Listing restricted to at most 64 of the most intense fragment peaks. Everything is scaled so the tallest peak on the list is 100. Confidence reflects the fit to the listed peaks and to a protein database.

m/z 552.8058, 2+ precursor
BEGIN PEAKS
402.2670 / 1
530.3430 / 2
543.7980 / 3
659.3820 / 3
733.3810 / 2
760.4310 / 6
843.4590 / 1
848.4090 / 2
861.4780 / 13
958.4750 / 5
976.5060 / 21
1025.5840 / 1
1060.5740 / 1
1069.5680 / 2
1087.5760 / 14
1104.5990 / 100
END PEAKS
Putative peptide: KDTTEQVRK
Reliability: firm, 99%
Modifications: none | Chemical formula: C45H81N15O17 | Precursor mass error: +3.2 ppm | Bond coverage: 5 of 8 | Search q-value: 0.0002 | Protein: Ataxin-2 (Atxn2, O70305) | Location: 874-882 | Organism: Mus musculus | Stretches of unproven order: Q6-K9
Fragment assignments: p at 1104.5990, y8 at 976.5060, y7 at 861.4780, y6 at 760.4310, y5 at 659.3820, p-H2O(2+) at 543.7980, y4 at 530.3430

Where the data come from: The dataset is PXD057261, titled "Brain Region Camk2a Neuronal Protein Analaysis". Origin (species): Mus musculus. Conditions of this sample: extract: BONCAT-labelled protein enrichment (DBCO beads). enzyme=trypsin. The instrument in this experiment was timsTOF Pro.